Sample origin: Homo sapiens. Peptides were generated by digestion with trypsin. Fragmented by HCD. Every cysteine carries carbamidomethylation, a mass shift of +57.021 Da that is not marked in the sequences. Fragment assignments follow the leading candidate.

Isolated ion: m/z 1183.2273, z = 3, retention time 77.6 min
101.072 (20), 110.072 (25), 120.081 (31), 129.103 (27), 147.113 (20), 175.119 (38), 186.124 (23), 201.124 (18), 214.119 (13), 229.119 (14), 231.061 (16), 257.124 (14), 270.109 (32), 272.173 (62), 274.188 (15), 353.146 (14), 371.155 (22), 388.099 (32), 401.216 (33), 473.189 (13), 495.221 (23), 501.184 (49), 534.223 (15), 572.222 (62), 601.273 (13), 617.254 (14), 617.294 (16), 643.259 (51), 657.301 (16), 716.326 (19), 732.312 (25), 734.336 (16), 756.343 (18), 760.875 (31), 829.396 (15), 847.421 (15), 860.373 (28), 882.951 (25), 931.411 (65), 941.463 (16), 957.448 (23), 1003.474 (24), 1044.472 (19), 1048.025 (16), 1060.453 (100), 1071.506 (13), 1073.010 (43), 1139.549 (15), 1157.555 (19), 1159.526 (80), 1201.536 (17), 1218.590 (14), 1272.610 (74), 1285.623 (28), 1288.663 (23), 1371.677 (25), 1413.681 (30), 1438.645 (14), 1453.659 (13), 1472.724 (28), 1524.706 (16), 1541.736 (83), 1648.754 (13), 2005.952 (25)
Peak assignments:
- 175.12: y1+
- 272.17: y2+
- 401.22: y3+
- 617.29: y5+
- 732.31: y6+
- 860.37: y7+
- 931.41: y8+
- 1060.45: y9+
- 1159.53: y10+
- 1272.61: y11+
- 1371.68: y12+
- 1472.72: y13+
- 2005.95: y18+
- 1003.47: y18++
- 657.30: b6+
- 829.40: b8+
- 957.45: b9+
- 1044.47: b10+
- 1157.56: b11+
- 1285.62: b12+
- 1413.68: b14+
- 1541.74: b15+
- 1139.55: b11-H2O+
- 1524.71: b15-NH3+
- 201.12: int SL
- 229.12: int EV
- 257.12: int QGA
- 270.11: int PGD
- 371.16: int PGDT
- 534.22: int PGDTY
- 101.07: imm Q
- 110.07: imm H
- 120.08: imm F
Putative peptide: FSGEVHTAQSLQGAQPGDTYTVLVEAQDTDEPR via the M+1 peak (high)
PTMs: none
Molecular formula: C151H232N42O57
Share of listed intensity explained: 61%
Cleavages seen: 20 of 32
Protein match: Cadherin-16 (CDH16, O75309)
Position in protein: 613-645
Organism: Homo sapiens
Observed mass: 3546.660 Da (M+1 peak)
Residues whose order the peaks leave open: F1-H6, T7-A8, G13-A14, P16-Y20, T29-D30